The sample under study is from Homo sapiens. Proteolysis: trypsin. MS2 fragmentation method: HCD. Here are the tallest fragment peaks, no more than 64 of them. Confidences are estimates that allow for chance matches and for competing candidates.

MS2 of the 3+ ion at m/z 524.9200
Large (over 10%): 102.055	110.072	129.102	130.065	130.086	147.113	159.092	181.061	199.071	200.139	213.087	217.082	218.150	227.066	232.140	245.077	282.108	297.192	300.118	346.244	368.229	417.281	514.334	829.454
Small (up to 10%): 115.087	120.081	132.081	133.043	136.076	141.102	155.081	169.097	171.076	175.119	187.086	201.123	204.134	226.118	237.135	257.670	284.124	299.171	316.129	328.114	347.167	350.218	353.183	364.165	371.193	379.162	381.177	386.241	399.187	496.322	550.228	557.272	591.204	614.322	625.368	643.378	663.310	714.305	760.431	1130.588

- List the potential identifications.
  EDTPN(deam)SVWEPAKAK
Probability: 0.90

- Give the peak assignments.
  a1 at 102.055 | y1-H2O at 129.102 | y1-NH3 at 130.086 | y1 at 147.113 | W immonium at 159.092 | y2-H2O at 200.139 | y2-NH3 at 201.123 | a2 at 217.082 | y2 at 218.150 | b2-H2O at 227.066 | b2 at 245.077 | y5++ at 257.670 | int PN(deam)S-H2O at 282.108 | int PAK at 297.192 | int PN(deam)S at 300.118 | b3-H2O at 328.114 | y3 at 346.244 | int PAKA at 368.229 | int PN(deam)SV at 399.187 | y4 at 417.281 | y5 at 514.334 | y11++ at 614.322 | y6-H2O at 625.368 | y6 at 643.378 | int PN(deam)SVWE at 714.305 | y7 at 829.454 | y10 at 1130.588

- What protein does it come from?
  Complement C1s subcomponent (C1S, P09871), residues 297 to 310.

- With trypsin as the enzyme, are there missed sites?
  Missed cleavages: 1; C-terminal to K12.